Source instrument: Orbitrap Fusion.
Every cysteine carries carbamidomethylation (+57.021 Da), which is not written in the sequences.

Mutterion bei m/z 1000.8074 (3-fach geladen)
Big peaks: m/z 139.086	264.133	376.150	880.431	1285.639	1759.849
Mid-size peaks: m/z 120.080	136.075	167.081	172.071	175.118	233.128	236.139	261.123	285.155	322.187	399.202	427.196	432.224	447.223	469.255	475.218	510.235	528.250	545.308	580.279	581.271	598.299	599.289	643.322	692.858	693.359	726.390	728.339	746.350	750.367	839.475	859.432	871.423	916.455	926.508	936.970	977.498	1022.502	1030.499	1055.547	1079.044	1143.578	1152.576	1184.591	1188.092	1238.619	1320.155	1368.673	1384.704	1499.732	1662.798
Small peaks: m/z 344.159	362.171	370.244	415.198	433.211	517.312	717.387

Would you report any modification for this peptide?
Yes, the peptide carries phosphorylation on S1.

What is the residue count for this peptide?
25 residues long.

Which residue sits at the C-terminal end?
Arginine [R].

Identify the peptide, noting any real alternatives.
S[+79.9663]PPYTAFLGNLPYDVTEESIKEFFR - 99%

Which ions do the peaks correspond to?
120.080 imm. F
136.075 imm. Y
167.081 b2-H3PO4
172.071 internal GN
175.118 y1
233.128 internal PY-CO
261.123 internal PY
264.133 b3-H3PO4
285.155 internal LGN
322.187 y2
344.159 internal PYT-H2O
362.171 internal PYT
376.150 internal PYD
427.196 b4-H3PO4
432.224 internal FLGN
433.211 internal PYTA
469.255 y3
475.218 internal PYDV
580.279 y4-H2O
581.271 y4-NH3
598.299 y4
643.322 y10²⁺
692.858 y11²⁺
693.359 internal PYTAFL
726.390 y5
746.350 b7-H3PO4
750.367 y12²⁺
839.475 y6
859.432 b8-H3PO4
871.423 y14-H2O²⁺
880.431 y14²⁺
916.455 b9-H3PO4
926.508 y7
936.970 y15²⁺
1022.502 y17²⁺
1030.499 b10-H3PO4
1055.547 y8
1079.044 y18²⁺
1143.578 b11-H3PO4
1152.576 y19²⁺
1184.591 y9
1188.092 y20²⁺
1238.619 y21²⁺
1285.639 y10
1320.155 y22²⁺
1368.673 y23²⁺
1384.704 y11
1499.732 y12
1662.798 y13
1759.849 y14

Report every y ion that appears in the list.
y1, y2, y3, y4, y5, y6, y7, y8, y9, y10, y11, y12, y13, y14, y15, y17, y18, y19, y20, y21, y22 and y23.

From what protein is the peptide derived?
Eukaryotic translation initiation factor 4B (EIF4B, P23588), residues 93 to 117.